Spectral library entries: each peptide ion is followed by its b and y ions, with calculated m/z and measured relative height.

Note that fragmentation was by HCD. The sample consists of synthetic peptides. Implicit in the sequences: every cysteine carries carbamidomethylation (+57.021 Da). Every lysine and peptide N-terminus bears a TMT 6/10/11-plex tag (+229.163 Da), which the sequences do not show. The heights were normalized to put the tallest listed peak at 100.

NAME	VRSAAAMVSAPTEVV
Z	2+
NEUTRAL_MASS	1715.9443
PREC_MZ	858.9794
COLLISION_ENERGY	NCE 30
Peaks
1500.804  5 b13+
1371.762  4 b12+
1173.661  56 b10+
1102.624  13 b9+
1015.592  18 b8+
916.524  10 b7+
800.440  53 b14++
785.483  3 b6+
750.906  100 b13++
714.446  4 b5+
686.384  20 b12++
635.861  7 b11++
615.335  7 y6+
587.334  40 b10++
551.816  26 b9++
544.298  28 y5+
508.300  12 b8++
458.765  4 b7++
346.197  2 y3+
329.239  6 b1+
217.155  8 y2+
118.086  2 y1+

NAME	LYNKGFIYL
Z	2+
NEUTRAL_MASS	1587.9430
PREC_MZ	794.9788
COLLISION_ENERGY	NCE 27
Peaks
1246.703  3 y8+
1083.640  2 y7+
729.431  58 b8++
647.900  100 b7++
620.361  3 b3+
591.358  39 b6++
517.824  6 b5++
506.318  6 b2+
489.313  10 b4++
343.254  15 b1+
295.165  5 y2+

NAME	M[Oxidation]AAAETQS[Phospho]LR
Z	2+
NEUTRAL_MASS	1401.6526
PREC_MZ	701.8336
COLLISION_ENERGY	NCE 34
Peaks
1026.462  6 y9+
820.407  11 b6+
719.360  24 b5+
590.317  10 b4+
519.280  10 b3+
455.201  9 y3+
448.243  8 b2+
377.206  23 b1+
288.203  72 y2+
175.119  100 y1+

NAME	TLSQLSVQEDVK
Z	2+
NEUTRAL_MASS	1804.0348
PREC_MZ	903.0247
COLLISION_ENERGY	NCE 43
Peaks
1361.747  2 y10+
1330.705  6 b10+
1215.678  2 b9+
1146.657  3 y8+
1086.636  5 b8+
1033.573  9 y7+
958.577  5 b7+
946.541  5 y6+
859.509  25 b6+
847.472  11 y5+
772.477  26 b5+
719.414  11 y4+
659.393  52 b4+
590.371  16 y3+
531.334  45 b3+
475.344  84 y2+
444.302  47 b2+
376.276  76 y1+
331.218  100 b1+